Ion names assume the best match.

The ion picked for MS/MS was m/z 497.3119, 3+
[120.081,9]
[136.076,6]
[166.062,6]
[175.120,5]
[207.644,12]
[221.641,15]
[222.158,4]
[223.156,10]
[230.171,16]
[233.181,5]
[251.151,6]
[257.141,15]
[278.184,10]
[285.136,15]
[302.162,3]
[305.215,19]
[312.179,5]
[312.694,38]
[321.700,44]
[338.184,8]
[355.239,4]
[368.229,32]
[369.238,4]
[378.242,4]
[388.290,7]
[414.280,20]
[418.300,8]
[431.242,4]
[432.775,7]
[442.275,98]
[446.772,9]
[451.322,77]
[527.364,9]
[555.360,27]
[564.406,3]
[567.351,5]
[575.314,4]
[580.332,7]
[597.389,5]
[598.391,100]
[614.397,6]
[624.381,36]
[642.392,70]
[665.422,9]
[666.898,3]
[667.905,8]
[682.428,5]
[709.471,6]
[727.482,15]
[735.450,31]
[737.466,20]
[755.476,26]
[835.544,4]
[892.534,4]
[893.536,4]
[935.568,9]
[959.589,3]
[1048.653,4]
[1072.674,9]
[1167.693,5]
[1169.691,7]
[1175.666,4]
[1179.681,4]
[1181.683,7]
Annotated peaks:
| m/z | ion |
|---|---|
| 451.322 | y(1) +K[+304.2071] |
| 598.391 | y(2) +F |
| 735.450 | y(3) +H |
| 368.229 | y(3)^2 |
| 935.568 | y(5) +SI |
| 1048.653 | y(6) +I |
| 442.275 | b(1) +[+304.2071]-H |
| 221.641 | b(1)^2 |
| 555.360 | b(2) +I |
| 278.184 | b(2)^2 |
| 642.392 | b(3) +S |
| 321.700 | b(3)^2 |
| 755.476 | b(4) +I |
| 378.242 | b(4)^2 |
| 892.534 | b(5) +H |
| 446.772 | b(5)^2 |
| 624.381 | b(3)-18 |
| 312.694 | b(3)-18^2 |
| 737.466 | b(4)-18 |
| 369.238 | b(4)-18^2 |
| 414.280 | a(1) |
| 527.364 | a(2) |
| 614.397 | a(3) |
| 727.482 | a(4) |
| 223.156 | internal IH-28 |
| 251.151 | internal IH |
| 257.141 | internal HF-28 |
| 285.136 | internal HF |
| 338.184 | internal SIH |
| 120.081 | F immonium |
| 305.215 | tag ion |
| 893.536 | b(5) isotope |
Top candidate: [+304.2071]-HISIHFK[+304.2071] (prob. 98%)
Error: +5.1 ppm | Explained intensity: 81% | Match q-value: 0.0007 | Protein match: Biliverdin reductase A (Blvra, Q9CY64) | Position in protein: 227-233 | Species: Mus musculus | Precursor neutral mass: 1488.914 Da | Residues whose order the peaks leave open: none

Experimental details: The sample was obtained from Mus musculus. The proteins were cleaved with trypsin. Precursors were fragmented using HCD; instrument: Orbitrap Exploris 480.